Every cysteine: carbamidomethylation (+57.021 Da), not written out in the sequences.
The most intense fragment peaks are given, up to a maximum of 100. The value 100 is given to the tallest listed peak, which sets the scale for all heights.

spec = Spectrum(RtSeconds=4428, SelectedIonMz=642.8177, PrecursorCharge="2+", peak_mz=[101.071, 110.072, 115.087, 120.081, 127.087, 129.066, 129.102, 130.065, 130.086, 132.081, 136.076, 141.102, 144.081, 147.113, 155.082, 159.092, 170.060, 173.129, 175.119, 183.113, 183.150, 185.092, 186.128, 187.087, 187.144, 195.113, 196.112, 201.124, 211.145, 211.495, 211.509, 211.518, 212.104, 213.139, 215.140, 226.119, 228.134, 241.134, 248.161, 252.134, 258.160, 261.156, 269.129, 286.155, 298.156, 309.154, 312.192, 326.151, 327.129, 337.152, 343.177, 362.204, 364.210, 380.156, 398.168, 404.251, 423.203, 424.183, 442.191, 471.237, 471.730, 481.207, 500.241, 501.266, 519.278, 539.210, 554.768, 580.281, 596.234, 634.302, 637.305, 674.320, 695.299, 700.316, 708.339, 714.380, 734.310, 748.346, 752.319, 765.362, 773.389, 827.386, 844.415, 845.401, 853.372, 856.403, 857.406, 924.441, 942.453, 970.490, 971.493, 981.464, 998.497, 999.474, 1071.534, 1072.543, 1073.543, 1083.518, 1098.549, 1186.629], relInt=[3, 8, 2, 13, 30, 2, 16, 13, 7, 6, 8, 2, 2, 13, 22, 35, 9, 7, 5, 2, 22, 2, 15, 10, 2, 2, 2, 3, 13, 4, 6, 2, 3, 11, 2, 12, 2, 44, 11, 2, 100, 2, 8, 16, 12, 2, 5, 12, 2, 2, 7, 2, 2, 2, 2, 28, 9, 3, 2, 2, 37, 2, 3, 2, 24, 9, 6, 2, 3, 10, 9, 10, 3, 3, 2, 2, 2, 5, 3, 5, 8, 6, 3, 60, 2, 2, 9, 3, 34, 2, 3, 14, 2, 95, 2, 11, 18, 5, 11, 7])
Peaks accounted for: 147.113 y1 +K, 248.161 y2 +T, 404.251 y4 +GV, 519.278 y5 +N[+0.9840], 634.302 y6 +D, 748.346 y7 +N, 845.401 y8 +P, 423.203 y8^2+, 942.453 y9 +P, 471.730 y9^2+, 999.474 y10 +G, 500.241 y10^2+, 1098.549 y11 +V, 286.155 b2 +WV, 343.177 b3 +G, 129.102 y1-H2O, 130.086 y1-NH3, 501.266 y5-H2O, 827.386 y8-H2O, 924.441 y9-H2O, 981.464 y10-H2O, 258.160 a2, 127.087 internal GP-CO, 155.082 internal GP, 173.129 internal VT-CO, 183.113 internal VT-H2O, 195.113 internal PP, 201.124 internal VT, 212.104 internal PN, 252.134 internal GPP, 309.154 internal PPN, 327.129 internal PND, 424.183 internal PPND, 539.210 internal PPNDN[+0.9840], 596.234 internal PPNDN[+0.9840]G, 159.092 immonium W
Match: WVGPPNDN[+0.9840]GVTK
P(correct): 99%
Modified residues: deamidation on N8
Formula: C57H85N15O19
Theoretical neutral mass: 1283.6146 Da
Precursor mass error: +4.8 ppm
Bonds covered: 10 of 11
Neutral mass: 1283.621 Da

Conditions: The biological material was derived from Homo sapiens. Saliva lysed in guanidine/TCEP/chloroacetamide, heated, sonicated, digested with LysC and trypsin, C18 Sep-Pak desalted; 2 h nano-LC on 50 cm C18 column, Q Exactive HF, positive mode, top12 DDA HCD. The sample: material: stimulated saliva; extract: LysC and trypsin digest; method: nano-LC C18 reversed phase, Q Exactive HF, top12 DDA HCD. The spectra were recorded with HCD fragmentation.